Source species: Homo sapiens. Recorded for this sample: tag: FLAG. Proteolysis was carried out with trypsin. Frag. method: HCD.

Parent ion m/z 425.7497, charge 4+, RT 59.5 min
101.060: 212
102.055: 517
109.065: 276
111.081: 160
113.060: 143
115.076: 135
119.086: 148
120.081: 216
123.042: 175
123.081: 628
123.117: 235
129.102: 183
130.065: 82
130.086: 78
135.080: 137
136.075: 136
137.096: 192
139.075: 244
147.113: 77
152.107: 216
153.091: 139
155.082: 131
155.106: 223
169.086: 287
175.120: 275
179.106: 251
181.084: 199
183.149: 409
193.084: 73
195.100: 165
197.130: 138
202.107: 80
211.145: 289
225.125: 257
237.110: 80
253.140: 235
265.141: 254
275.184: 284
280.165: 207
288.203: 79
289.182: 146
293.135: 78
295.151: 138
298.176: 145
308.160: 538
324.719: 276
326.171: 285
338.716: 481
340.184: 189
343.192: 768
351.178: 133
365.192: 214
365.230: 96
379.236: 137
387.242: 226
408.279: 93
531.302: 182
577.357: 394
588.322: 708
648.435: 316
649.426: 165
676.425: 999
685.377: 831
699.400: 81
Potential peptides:
#1 RHLGLVPLEPGGWLR - very strong, 99%
Modified residues: none
Chemical formula: C79H126N24O18
Calculated monoisotopic mass: 1698.9682 Da
Mass error: +0.9 ppm
Taxon: Homo sapiens
Measured neutral mass: 1698.970 Da
Fragment assignments:
  102.06 immonium E
  139.08 b(2)-NH3++
  175.12 y(1)
  288.20 y(2)
  289.18 b(5)++
  338.72 b(6)++
  340.18 internal-PLE
  343.19 y(6)++
  387.24 b(7)++
  531.30 y(4)
  577.36 b(5)
  588.32 y(5)
  676.43 b(6)
  685.38 y(6)